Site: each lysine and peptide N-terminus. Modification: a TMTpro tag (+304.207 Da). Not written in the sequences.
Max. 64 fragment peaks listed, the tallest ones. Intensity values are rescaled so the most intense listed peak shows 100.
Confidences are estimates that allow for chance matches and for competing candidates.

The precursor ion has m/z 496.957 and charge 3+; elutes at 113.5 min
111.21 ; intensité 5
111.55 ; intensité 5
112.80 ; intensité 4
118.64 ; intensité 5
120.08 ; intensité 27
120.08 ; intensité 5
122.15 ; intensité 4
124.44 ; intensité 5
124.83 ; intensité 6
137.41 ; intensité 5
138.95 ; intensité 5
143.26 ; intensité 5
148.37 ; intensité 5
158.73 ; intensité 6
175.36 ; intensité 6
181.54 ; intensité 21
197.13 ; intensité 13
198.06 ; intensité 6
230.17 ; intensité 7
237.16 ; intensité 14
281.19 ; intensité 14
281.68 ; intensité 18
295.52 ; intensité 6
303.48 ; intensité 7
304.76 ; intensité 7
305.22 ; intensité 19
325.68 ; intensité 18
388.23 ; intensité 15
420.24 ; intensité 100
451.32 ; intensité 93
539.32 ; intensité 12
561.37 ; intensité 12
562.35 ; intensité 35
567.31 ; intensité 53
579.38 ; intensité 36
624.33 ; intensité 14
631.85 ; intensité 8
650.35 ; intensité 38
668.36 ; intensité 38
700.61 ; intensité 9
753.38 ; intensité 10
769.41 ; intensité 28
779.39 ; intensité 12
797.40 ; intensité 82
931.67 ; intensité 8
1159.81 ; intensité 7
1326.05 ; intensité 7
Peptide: DFTELQK (99%)
PTMs: only the fixed ones
Monoisotopic mass: 1487.8481 Da
Intensity explained: 70%
Bonds covered: 6 of 6
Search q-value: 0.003
From protein: Microtubule-actin cross-linking factor 1, isoforms 1/2/3/4 (Macf1, Q9QXZ0)
Protein positions: 4269-4275
Protein's organism: Mus musculus
Observed mass: 1487.849 Da
Ion assignments:
111.21 ; intensité 5 <?>
111.55 ; intensité 5 <?>
112.80 ; intensité 4 <?>
118.64 ; intensité 5 <?>
120.08 ; intensité 27 <imm. F>
120.08 ; intensité 5 <?>
122.15 ; intensité 4 <?>
124.44 ; intensité 5 <?>
124.83 ; intensité 6 <?>
137.41 ; intensité 5 <?>
138.95 ; intensité 5 <?>
143.26 ; intensité 5 <?>
148.37 ; intensité 5 <?>
158.73 ; intensité 6 <?>
175.36 ; intensité 6 <?>
181.54 ; intensité 21 <?>
197.13 ; intensité 13 <?>
198.06 ; intensité 6 <?>
230.17 ; intensité 7 <?>
237.16 ; intensité 14 <?>
281.19 ; intensité 14 <?>
281.68 ; intensité 18 <y2-NH3++>
295.52 ; intensité 6 <?>
303.48 ; intensité 7 <?>
304.76 ; intensité 7 <?>
305.22 ; intensité 19 <tag ion>
325.68 ; intensité 18 <?>
388.23 ; intensité 15 <?>
420.24 ; intensité 100 <b1+>
451.32 ; intensité 93 <y1+>
539.32 ; intensité 12 <a2+>
561.37 ; intensité 12 <y2-H2O+>
562.35 ; intensité 35 <y2-NH3+>
567.31 ; intensité 53 <b2+>
579.38 ; intensité 36 <y2+>
624.33 ; intensité 14 <?>
631.85 ; intensité 8 <?>
650.35 ; intensité 38 <b3-H2O+>
668.36 ; intensité 38 <b3+>
700.61 ; intensité 9 <?>
753.38 ; intensité 10 <?>
769.41 ; intensité 28 <a4+>
779.39 ; intensité 12 <b4-H2O+>
797.40 ; intensité 82 <b4+>
931.67 ; intensité 8 <?>
1159.81 ; intensité 7 <?>
1326.05 ; intensité 7 <?>

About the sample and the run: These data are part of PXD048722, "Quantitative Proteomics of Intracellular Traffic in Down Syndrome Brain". Sample: Mus musculus. Recorded for this sample: strain: Ts65Dn x B6C3F1 offspring; material: cerebral cortex synaptic fraction; extract: Triton-insoluble synaptic fraction. Proteolysis: trypsin. Acquired on Orbitrap Fusion.